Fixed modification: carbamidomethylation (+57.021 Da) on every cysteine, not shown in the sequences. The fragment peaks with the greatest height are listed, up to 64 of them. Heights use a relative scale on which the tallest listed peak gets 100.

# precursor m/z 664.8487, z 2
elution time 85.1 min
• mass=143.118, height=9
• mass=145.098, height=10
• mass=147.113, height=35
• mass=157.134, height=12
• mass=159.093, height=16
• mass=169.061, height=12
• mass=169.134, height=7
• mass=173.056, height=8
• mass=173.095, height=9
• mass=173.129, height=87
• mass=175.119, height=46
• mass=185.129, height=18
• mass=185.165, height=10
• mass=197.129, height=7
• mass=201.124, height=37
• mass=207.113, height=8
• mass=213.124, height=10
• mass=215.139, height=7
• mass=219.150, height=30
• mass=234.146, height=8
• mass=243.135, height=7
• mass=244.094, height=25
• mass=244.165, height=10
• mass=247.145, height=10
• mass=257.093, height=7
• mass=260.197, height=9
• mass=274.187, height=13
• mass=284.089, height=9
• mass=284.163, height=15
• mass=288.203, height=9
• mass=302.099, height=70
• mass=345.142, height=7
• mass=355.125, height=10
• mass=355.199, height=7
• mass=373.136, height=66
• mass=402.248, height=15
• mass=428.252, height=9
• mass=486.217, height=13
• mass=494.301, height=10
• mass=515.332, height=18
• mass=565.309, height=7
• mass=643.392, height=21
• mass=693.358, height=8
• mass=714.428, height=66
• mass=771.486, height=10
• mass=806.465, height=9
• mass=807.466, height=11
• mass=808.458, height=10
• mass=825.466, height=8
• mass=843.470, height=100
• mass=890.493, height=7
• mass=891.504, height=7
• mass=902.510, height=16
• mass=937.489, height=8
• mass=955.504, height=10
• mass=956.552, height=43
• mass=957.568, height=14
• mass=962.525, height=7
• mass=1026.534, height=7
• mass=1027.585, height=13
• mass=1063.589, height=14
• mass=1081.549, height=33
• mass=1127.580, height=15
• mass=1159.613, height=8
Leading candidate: (+42.01)-SGDALEAQLQVR (confidence 90%)
Mods: acetylation on the N-terminus
Formula: C55H93N17O21
Calculated monoisotopic mass: 1327.6732 Da
Precursor error: +7.3 ppm
Matched intensity: 52%
Backbone bonds with an ion: 9 of 11
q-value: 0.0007
Residues the ladder does not order: S1-D3
Peak annotations: 175.119: y1, 274.187: y2, 402.248: y3, 515.332: y4, 643.392: y5, 714.428: y6, 843.470: y7, 956.552: y8, 1027.585: y9, 302.099: b3, 373.136: b4, 486.217: b5, 825.466: y7-H2O, 169.061: b2-H2O, 284.089: b3-H2O, 355.125: b4-H2O, 345.142: a4, 157.134: int(AL-CO), 173.056: int(GD), 185.129: int(AL), 215.139: int(LE-CO), 243.135: int(LE), 244.094: int(GDA)

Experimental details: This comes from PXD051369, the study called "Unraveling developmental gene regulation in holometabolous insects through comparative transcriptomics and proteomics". Species of origin: Bombyx mori. The protease here was trypsin. Spectra from Orbitrap Exploris 480, fragmentation method HCD.